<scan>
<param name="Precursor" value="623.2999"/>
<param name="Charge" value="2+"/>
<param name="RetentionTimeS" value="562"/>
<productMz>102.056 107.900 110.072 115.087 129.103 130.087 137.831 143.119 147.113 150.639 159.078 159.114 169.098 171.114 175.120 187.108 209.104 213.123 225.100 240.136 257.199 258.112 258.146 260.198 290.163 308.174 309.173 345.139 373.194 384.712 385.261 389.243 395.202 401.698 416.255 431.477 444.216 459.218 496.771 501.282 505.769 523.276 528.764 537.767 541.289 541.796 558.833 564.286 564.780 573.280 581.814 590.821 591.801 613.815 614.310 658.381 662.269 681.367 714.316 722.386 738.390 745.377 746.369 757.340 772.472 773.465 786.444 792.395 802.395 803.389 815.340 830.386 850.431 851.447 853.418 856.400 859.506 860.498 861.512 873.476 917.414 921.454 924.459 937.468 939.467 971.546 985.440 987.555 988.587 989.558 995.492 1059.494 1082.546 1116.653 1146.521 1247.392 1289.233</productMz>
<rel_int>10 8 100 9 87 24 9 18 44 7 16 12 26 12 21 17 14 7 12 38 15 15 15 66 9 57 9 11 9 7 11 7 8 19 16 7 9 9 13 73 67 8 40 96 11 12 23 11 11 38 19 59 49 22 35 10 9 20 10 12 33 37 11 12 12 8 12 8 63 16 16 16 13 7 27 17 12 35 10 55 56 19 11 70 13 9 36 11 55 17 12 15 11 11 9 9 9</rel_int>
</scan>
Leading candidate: VSAADGPM(+15.99)PQTR
Confidence in the match: 90%
Competing matches: VSAADGP(+15.99)MPQTR (5%)
Too few site-determining ions to place the modification firmly.
Mods: oxidation on M8
Formula: C50H84N16O19S
Matched intensity: 24%
Bond coverage: 8 of 11
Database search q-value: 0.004
Cleavage: one end was not made by the enzyme
Fragment annotation for the first candidate: 175.120 y(1), 501.282 y(4), 745.377 y(6), 373.194 y(6) 2+, 802.395 y(7), 401.698 y(7) 2+, 917.414 y(8), 459.218 y(8) 2+, 1059.494 y(10), 1146.521 y(11), 187.108 b(2), 258.146 b(3), 444.216 b(5), 681.367 y(6)-CH4SO, 738.390 y(7)-CH4SO, 853.418 y(8)-CH4SO, 924.459 y(9)-CH4SO, 995.492 y(10)-CH4SO, 169.098 b(2)-H2O, 240.136 b(3)-H2O, 159.114 a(2)

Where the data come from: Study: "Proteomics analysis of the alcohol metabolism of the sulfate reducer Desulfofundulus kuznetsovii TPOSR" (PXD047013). Sample: Desulfofundulus sp. TPOSR. Digestion of the proteins employed trypsin. Recorded with HCD fragmentation (instrument: Orbitrap Exploris 480).